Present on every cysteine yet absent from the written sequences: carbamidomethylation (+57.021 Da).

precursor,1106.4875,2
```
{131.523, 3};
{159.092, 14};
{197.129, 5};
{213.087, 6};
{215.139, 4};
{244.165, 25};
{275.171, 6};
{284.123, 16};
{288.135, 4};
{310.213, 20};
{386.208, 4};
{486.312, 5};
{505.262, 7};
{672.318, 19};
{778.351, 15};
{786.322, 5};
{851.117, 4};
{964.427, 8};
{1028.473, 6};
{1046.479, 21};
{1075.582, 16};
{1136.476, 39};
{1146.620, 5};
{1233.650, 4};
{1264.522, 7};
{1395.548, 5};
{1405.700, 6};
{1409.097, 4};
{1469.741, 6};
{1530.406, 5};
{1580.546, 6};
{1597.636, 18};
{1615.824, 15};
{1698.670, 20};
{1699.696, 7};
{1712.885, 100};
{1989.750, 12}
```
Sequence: LTLWTSDMQGDGESGETEQK
Match probability: 99%
Theoretical neutral mass: 2210.9638 Da
Error: -1.5 ppm
Matched intensity: 36%
Backbone bonds with an ion: 10 of 19
Measured neutral mass: 2210.960 Da
Termini: one end was not made by the enzyme
Peak annotations:
275.171,y2 +QK
505.262,y4 +TE
778.351,y7 +SGE
964.427,y9 +GE
1136.476,y11 +GD
1264.522,y12 +Q
1395.548,y13 +M
1597.636,y15 +SD
1698.670,y16 +T
215.139,b2 +LT
386.208,y3-H2O
197.129,b2-H2O
310.213,b3-H2O
159.092,W immonium

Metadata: Organisms in this study: Spodoptera frugiperda and Trichoplusia ni. Sample conditions: strain: High Five; material: cells; extract: tryptic peptides, high pH reversed-phase prefractionated; method: MaxQuant Andromeda peak list, HCD FTMS. The digest was prepared with trypsin. Charge deconvolution was applied to those fragments whose charge was readable.